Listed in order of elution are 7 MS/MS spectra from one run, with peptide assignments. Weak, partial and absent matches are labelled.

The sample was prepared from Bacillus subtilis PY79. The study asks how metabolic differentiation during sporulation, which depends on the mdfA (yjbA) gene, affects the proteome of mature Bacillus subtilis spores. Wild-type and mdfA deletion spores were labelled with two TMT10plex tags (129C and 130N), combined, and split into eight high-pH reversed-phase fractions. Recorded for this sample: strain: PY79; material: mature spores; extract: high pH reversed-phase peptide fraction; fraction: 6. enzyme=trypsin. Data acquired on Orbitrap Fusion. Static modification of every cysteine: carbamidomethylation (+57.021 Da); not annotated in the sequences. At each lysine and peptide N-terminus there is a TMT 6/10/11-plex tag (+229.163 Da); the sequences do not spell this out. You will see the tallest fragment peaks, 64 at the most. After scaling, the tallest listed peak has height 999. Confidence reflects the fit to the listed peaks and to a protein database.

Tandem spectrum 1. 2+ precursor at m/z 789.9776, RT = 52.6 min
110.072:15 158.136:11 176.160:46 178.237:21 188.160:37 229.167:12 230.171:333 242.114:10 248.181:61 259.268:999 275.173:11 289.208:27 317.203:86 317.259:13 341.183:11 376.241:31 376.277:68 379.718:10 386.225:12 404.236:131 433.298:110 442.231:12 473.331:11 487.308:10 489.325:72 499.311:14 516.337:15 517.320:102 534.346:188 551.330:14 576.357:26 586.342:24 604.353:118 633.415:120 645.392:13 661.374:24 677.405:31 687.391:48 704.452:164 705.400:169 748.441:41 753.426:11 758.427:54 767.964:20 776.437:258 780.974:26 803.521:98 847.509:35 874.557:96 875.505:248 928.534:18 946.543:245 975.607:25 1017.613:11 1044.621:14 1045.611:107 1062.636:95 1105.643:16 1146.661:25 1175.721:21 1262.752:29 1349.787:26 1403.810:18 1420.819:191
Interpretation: SSLSTAVAVTGK (99%)
Intensity explained: 67%; From protein: Isoleucine--tRNA ligase (ileS, Q45477)
What each peak is: 376.277 y1, 433.298 y2, 534.346 y3, 633.415 y4, 704.452 y5, 803.521 y6, 874.557 y7, 975.607 y8, 1062.636 y9, 1175.721 y10, 1262.752 y11, 317.203 b1, 404.236 b2, 517.320 b3, 604.353 b4, 705.400 b5, 776.437 b6, 875.505 b7, 946.543 b8, 1045.611 b9, 1146.661 b10, 516.337 y3-H2O, 1044.621 y9-H2O, 386.225 b2-H2O, 499.311 b3-H2O, 586.342 b4-H2O, 687.391 b5-H2O, 758.427 b6-H2O, 928.534 b8-H2O, 289.208 a1, 376.241 a2, 489.325 a3, 576.357 a4, 677.405 a5, 748.441 a6, 847.509 a7, 1017.613 a9, 780.974 precursor-H2O++, 230.171 whole tag

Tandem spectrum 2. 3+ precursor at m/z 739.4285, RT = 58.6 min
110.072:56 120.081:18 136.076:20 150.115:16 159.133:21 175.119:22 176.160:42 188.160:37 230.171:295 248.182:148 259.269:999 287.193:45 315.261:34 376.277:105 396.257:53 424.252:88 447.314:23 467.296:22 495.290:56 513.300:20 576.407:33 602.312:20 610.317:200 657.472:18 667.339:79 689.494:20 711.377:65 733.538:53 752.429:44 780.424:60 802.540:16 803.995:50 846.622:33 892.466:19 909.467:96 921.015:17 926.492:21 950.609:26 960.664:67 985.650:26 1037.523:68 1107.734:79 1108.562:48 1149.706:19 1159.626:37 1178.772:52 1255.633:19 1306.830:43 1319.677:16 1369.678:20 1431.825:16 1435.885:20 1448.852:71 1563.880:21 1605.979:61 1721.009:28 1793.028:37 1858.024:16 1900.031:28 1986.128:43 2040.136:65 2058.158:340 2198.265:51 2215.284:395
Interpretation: GHAN[Deamidated]GLEQAFNLKK with an M+1 precursor (90%)
Intensity explained: 47%; From protein: Sporulation-specific N-acetylmuramoyl-L-alanine amidase (cwlC, Q06320)
What each peak is: 376.277 y1, 733.538 y2, 846.622 y3, 960.664 y4, 1107.734 y5, 1178.772 y6, 1306.830 y7, 1435.885 y8, 1605.979 y10, 1721.009 y11, 287.193 b1, 424.252 b2, 495.290 b3, 610.317 b4, 667.339 b5, 780.424 b6, 909.467 b7, 1037.523 b8, 1108.562 b9, 1255.633 b10, 1369.678 b11, 396.257 a2, 467.296 a3, 752.429 a6, 2215.284 precursor, 110.072 immonium H, 120.081 immonium F, 230.171 whole tag

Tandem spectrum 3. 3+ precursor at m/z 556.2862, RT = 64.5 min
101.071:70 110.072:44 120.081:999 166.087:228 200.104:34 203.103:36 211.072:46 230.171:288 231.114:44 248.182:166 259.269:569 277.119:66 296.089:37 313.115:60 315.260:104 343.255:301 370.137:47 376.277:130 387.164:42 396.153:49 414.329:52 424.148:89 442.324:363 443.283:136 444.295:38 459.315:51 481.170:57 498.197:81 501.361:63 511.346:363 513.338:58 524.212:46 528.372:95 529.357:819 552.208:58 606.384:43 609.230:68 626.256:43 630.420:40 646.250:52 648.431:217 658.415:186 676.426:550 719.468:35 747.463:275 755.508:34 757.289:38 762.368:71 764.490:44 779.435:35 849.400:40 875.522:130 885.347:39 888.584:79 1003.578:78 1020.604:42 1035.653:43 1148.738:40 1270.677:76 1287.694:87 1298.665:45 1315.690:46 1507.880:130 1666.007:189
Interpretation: none found

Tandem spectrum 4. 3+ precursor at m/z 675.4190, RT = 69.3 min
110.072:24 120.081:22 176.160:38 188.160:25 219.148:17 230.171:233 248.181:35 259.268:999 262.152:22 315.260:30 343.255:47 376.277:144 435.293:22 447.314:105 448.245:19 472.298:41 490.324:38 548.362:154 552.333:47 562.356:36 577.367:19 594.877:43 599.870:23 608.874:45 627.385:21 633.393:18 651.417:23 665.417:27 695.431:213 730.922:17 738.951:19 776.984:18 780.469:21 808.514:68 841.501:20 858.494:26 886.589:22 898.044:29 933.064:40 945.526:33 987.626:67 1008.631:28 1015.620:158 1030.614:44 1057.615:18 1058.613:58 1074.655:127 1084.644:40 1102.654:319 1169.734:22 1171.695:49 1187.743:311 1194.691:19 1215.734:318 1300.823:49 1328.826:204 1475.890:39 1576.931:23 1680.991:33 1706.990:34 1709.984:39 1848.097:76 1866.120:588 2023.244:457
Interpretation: IEKGESLIFTAK with an M+1 precursor (99%)
Intensity explained: 54%; From protein: Trigger factor (tig, P80698)
What each peak is: 376.277 y1, 447.314 y2, 548.362 y3, 695.431 y4, 808.514 y5, 1008.631 y7, 1194.691 y9, 1680.991 y11, 343.255 b1, 472.298 b2, 1015.620 b5, 1102.654 b6, 1215.734 b7, 1328.826 b8, 1475.890 b9, 1576.931 b10, 1084.644 b6-H2O, 315.260 a1, 987.626 a5, 1074.655 a6, 1187.743 a7, 1300.823 a8, 2023.244 precursor, 120.081 immonium F, 230.171 whole tag

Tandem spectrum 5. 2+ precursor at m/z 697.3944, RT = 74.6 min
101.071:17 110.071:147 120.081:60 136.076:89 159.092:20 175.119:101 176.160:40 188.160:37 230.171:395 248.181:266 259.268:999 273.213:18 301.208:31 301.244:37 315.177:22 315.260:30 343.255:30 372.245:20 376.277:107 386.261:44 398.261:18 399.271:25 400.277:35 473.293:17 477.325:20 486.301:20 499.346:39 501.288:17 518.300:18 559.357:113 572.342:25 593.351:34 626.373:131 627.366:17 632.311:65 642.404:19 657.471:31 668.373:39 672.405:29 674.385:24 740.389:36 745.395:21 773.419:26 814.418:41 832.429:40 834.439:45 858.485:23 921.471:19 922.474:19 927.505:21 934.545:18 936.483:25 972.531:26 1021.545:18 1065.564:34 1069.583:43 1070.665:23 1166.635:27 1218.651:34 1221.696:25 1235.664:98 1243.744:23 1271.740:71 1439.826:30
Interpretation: VGWFDSVVVR with an M+1 precursor (80%)
What each peak is: 175.119 y1, 559.357 y5, 674.385 y6, 386.261 b2, 572.342 b3, 834.439 b5, 921.471 b6, 301.244 a1, 120.081 immonium F, 159.092 immonium W, 230.171 whole tag, 922.474 b6 13C

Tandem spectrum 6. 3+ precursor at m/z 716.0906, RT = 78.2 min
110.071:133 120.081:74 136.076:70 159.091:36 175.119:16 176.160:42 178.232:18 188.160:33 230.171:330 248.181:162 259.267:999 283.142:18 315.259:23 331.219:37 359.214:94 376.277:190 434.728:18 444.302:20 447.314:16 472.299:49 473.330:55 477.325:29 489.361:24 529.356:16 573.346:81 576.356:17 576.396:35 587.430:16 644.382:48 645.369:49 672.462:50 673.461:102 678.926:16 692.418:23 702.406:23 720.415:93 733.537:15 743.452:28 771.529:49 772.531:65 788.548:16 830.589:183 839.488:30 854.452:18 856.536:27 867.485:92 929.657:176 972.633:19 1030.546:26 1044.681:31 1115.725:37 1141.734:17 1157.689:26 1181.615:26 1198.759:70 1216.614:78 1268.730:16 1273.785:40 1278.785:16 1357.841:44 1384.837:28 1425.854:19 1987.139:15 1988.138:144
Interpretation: EITFFYADVPKK with an M+1 precursor (99%)
Intensity explained: 41%; From protein: Sporulation-killing factor biosynthesis protein SkfC (skfC, O31425)
What each peak is: 376.277 y1, 733.537 y2, 830.589 y3, 929.657 y4, 1044.681 y5, 1115.725 y6, 1278.785 y7, 1425.854 y8, 359.214 b1, 472.299 b2, 573.346 b3, 720.415 b4, 867.485 b5, 1030.546 b6, 1216.614 b8, 702.406 b4-H2O, 331.219 a1, 444.302 a2, 692.418 a4, 839.488 a5, 120.081 immonium F, 136.076 immonium Y, 230.171 whole tag

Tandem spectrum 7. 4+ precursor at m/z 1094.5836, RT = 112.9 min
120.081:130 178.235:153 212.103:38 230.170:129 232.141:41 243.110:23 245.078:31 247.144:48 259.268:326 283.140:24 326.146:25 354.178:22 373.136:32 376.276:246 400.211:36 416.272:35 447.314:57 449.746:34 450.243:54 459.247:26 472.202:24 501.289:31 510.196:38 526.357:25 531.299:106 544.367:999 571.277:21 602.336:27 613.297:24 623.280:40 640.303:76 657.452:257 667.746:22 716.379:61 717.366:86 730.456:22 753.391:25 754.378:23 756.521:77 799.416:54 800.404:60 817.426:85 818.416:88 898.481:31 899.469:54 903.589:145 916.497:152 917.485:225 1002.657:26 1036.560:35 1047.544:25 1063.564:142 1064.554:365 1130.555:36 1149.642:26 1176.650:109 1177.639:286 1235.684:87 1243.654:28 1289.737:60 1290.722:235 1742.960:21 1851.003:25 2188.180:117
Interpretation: SVN[Deamidated]ADTVFILPNNSNIIM[Oxidation]AANQAASVVDEQVFVIPAK (85%)
Intensity explained: 69%; From protein: Protein YloV (yloV, O34751)
What each peak is: 376.276 y1, 447.314 y2, 544.367 y3, 657.452 y4, 756.521 y5, 903.589 y6, 1002.657 y7, 416.272 b2, 531.299 b3, 602.336 b4, 717.366 b5, 818.416 b6, 917.485 b7, 1064.554 b8, 1177.639 b9, 1290.722 b10, 526.357 y3-H2O, 800.404 b6-H2O, 899.469 b7-H2O, 1036.560 a8, 1149.642 a9, 2188.180 precursor++, 212.103 internal-PN, 243.110 internal-NQ, 245.078 internal-DE, 247.144 internal-VF, 326.146 internal-PNN, 373.136 internal-DEQ, 472.202 internal-VDEQ, 640.303 internal-PNNSNI, 120.081 immonium F, 230.170 whole tag